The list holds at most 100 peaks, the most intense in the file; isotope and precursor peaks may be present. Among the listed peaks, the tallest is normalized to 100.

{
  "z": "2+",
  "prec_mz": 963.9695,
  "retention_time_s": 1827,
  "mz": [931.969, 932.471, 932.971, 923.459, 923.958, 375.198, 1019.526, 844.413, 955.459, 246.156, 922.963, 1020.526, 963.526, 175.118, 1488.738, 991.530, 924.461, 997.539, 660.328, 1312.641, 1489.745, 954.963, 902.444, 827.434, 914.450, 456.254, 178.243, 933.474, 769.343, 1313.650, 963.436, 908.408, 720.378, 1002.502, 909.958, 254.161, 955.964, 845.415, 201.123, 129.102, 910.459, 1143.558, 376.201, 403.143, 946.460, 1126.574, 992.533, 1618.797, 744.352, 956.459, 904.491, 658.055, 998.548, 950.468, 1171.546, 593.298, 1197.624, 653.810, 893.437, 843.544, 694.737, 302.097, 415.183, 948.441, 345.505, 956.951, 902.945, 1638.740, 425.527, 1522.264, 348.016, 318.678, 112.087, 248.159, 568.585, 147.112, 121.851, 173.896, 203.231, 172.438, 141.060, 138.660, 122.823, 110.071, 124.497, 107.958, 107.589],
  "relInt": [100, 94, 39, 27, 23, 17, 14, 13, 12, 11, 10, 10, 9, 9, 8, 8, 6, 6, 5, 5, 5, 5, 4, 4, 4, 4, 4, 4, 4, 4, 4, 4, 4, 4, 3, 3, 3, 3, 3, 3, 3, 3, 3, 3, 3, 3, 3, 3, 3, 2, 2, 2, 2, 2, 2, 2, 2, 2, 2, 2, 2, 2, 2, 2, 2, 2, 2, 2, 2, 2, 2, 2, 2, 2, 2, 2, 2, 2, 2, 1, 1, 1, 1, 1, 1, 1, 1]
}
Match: RPSIHELADM[+15.9949]TGIDEAR
Conf.: very high, 99%
Close rivals: -
Mods: oxidation on M10
Chemical formula: C79H131N25O29S
Precursor mass error: -1.1 ppm
Bond coverage: 8 of 16
Species: Prevotella intermedia
Fragment ions: {"110.071": "Imm-H", "112.087": "Imm-R-NH3", "175.118": "y1", "246.156": "y2", "254.161": "b2", "375.198": "y3", "376.201": "y3 isotope", "415.183": "GIDE internal", "653.810": "b12-H2O^2", "660.328": "y6", "720.378": "b6", "744.352": "y7-NH3", "844.413": "y8-CH4SO", "845.415": "y8-CH4SO isotope", "904.491": "b8", "908.408": "y8", "931.969": "precursor-CH4SO^2", "932.471": "precursor-CH4SO^2 isotope", "932.971": "precursor-CH4SO^2 2nd isotope", "933.474": "precursor-CH4SO^2 3rd isotope", "954.963": "precursor-H2O^2", "955.459": "precursor-NH3^2", "955.964": "precursor-NH3^2 isotope", "956.459": "precursor-NH3^2 2nd isotope", "991.530": "a9", "992.533": "a9 isotope", "1002.502": "b9-NH3", "1019.526": "b9", "1020.526": "b9 isotope", "1143.558": "y11-CH4SO", "1488.738": "b14-CH4SO", "1489.745": "b14-CH4SO isotope"}

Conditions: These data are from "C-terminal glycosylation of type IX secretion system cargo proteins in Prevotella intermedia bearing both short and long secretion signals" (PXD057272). Source organism: Prevotella intermedia ATCC 25611 = DSM 20706. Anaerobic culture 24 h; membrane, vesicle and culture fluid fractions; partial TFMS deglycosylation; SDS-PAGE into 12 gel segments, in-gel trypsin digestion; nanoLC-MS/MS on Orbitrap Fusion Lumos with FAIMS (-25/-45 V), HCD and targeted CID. Experimental condition: strain: ATCC 25611; medium: brain-heart infusion and tryptic soy broth with hemin, vitamin K and cysteine; time: 24 h growth. Enzymatic digestion was performed using trypsin. Spectrometer: Orbitrap Fusion Lumos.